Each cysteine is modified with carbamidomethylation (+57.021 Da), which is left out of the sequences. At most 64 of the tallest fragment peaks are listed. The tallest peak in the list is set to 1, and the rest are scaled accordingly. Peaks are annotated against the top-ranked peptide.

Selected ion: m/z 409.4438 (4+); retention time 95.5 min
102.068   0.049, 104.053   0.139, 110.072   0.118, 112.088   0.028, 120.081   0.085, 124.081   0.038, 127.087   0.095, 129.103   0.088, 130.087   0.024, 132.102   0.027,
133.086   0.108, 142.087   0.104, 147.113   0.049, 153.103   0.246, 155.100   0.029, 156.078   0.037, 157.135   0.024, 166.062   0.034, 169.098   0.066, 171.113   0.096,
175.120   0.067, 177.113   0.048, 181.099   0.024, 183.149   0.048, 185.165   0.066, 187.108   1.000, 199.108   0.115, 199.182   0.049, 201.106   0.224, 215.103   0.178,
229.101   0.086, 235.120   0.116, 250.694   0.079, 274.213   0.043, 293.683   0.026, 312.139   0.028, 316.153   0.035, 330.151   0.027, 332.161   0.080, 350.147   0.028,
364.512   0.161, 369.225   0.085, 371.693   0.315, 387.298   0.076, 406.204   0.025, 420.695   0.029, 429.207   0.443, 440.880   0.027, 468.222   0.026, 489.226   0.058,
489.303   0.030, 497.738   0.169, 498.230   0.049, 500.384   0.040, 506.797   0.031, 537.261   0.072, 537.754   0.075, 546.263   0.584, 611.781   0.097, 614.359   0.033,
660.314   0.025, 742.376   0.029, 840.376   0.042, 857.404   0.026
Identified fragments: y1 +R = 175.120, y3 +PP = 369.225, y6 +GCR = 742.376, y6²⁺ = 371.693, y7 +N[+0.9840] = 857.404, y7²⁺ = 429.207, y8²⁺ +H = 497.738, y8³⁺ = 332.161, y9²⁺ +P = 546.263, y9³⁺ = 364.512, y10²⁺ +M = 611.781, y11²⁺ +P = 660.314, b2 +DV = 215.103, b3 +T = 316.153, y7-NH3 = 840.376, y7-NH3²⁺ = 420.695, y8-NH3²⁺ = 489.226, y9-NH3²⁺ = 537.754, a2 = 187.108, internal-TP-CO = 171.113, internal-TP-H2O = 181.099, internal-TP = 199.108, internal-PM-CO = 201.106, internal-PM = 229.101, internal-PH = 235.120, internal-TPM-H2O = 312.139, internal-TPM = 330.151, internal-PHN[+0.9840] = 350.147, Imm-M = 104.053, Imm-H = 110.072, Imm-R-NH3 = 112.088
Candidates:
- DVTPMPHN[+0.9840]GCRPPR 99%
Theoretical neutral mass: 1633.7453 Da; Error: +0.5 ppm; Intensity explained: 71%; Bonds covered: 9 of 13; Residues whose order the peaks leave open: D1-V2, G9-R11

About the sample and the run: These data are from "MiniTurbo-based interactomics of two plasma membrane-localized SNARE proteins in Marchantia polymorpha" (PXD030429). In terms of species, the sample is from Marchantia polymorpha. The proteins underwent trypsin digestion. Spectra were acquired by HCD fragmentation; the instrument was Q Exactive.